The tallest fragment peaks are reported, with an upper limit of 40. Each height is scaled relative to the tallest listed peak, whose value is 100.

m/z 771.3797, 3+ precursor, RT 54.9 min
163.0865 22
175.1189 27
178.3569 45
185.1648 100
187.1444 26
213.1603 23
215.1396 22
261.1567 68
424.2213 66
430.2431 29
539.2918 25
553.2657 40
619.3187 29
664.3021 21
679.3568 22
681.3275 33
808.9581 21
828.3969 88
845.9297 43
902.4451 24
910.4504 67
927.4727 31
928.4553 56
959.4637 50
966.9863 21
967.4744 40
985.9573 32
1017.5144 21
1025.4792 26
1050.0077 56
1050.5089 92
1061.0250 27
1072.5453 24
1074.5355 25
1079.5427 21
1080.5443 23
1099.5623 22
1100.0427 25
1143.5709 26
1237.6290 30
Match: IVKDFREYADFVFQEYGGK picked at isotope +1 - 90%
Formula: C109H155N25O31
Precursor neutral mass: 2311.117 Da (M+1 peak)
Stretches of unproven order: I1-V2, F5-D10, G17-K19
Ion assignments: 185.1648 (a2) | 213.1603 (b2) | 261.1567 (y3) | 424.2213 (y4) | 553.2657 (y5) | 619.3187 (b10^2+) | 664.3021 (y6-17) | 681.3275 (y6) | 828.3969 (y7) | 910.4504 (y8-17) | 927.4727 (y8) | 928.4553 (y15^2+) | 985.9573 (y16^2+) | 1050.0077 (y17^2+) | 1050.5089 (y17^2+ iso1) | 1074.5355 (y9) | 1237.6290 (b10)

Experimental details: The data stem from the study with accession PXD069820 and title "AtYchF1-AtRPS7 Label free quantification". The sample originates from Arabidopsis thaliana. Conditions of this sample: material: whole seedlings; time: 11 days old. The protease here was trypsin. Acquisition: HCD on Orbitrap Fusion Lumos.